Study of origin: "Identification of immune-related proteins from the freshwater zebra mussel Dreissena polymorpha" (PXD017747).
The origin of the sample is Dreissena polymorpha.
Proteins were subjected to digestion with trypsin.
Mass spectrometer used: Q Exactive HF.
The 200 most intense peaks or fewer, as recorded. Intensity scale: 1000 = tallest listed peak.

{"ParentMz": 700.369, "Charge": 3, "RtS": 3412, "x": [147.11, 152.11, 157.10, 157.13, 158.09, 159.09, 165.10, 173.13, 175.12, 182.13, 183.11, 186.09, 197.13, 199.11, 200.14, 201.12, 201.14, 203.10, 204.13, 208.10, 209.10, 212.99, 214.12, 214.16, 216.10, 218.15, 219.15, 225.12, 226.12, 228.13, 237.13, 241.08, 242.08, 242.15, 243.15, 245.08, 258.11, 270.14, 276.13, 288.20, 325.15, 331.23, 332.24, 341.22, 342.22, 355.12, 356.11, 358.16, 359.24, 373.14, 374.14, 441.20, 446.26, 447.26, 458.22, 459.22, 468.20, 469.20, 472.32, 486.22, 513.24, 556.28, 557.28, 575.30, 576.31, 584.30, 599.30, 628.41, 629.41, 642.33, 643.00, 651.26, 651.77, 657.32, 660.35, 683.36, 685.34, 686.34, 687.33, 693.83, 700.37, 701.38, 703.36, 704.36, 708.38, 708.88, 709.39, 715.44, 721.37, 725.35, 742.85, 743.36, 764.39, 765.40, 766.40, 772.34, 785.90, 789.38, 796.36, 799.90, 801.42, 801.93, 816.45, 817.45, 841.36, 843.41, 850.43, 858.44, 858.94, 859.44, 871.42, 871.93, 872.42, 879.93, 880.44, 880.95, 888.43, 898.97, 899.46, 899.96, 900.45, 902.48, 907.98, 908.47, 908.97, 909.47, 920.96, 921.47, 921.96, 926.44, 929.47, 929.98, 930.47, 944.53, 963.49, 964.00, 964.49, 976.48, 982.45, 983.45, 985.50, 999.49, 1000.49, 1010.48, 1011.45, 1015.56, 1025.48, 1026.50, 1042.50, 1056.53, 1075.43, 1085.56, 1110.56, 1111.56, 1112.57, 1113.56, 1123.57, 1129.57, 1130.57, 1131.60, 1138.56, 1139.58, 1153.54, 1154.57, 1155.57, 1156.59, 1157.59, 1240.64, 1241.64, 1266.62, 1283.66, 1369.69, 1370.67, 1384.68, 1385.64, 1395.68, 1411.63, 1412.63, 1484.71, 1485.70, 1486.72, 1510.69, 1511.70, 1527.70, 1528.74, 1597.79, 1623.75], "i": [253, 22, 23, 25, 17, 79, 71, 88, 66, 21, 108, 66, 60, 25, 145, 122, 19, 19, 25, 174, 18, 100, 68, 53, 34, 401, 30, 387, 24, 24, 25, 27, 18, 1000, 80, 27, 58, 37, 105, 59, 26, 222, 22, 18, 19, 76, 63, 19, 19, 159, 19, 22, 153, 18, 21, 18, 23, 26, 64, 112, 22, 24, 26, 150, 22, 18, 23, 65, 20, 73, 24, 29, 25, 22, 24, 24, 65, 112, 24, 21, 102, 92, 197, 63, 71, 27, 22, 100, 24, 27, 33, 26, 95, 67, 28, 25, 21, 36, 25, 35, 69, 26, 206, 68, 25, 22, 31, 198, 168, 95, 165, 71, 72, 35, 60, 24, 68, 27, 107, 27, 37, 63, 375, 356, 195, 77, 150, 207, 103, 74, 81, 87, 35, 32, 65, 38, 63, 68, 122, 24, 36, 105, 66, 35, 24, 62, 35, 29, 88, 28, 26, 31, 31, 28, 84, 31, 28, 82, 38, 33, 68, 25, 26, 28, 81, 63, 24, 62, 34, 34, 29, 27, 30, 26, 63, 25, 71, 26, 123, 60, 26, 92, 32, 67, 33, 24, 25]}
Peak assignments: no assignments
Ranking: unknown
Precursor neutral mass: 2098.085 Da